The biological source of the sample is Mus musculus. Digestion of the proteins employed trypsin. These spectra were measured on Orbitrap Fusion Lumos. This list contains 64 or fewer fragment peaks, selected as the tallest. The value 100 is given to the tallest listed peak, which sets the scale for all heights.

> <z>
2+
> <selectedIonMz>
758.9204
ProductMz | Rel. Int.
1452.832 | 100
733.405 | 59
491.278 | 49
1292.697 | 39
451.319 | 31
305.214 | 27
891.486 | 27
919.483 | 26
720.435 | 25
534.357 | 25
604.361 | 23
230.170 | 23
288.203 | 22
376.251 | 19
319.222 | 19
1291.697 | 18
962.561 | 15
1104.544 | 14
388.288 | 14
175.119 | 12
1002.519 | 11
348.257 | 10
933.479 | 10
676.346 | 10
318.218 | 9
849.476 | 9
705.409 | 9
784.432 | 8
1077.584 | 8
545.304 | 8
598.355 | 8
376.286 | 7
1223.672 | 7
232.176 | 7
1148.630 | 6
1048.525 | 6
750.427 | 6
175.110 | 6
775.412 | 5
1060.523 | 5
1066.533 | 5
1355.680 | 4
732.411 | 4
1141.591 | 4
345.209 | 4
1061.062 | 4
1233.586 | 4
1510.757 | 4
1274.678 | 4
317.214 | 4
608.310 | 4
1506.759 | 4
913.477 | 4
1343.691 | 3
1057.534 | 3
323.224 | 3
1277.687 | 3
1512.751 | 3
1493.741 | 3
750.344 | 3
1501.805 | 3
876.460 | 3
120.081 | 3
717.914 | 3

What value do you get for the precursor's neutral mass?
Using (m/z − 1.00728) × 2, the mass is 1515.826 Da.

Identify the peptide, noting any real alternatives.
1) [+304.2071]-ADLEWM[+15.9949]K[+304.2071] (prob. 99%)

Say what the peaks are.
  451.319 y1+
  598.355 y2+
  784.432 y3+
  913.477 y4+
  1141.591 y6+
  376.251 b1+
  491.278 b2+
  604.361 b3+
  733.405 b4+
  919.483 b5+
  534.357 y2-CH4SO+
  720.435 y3-CH4SO+
  849.476 y4-CH4SO+
  962.561 y5-CH4SO+
  1077.584 y6-CH4SO+
  1002.519 b6-CH4SO+
  348.257 a1+
  705.409 a4+
  891.486 a5+
  305.214 intact tag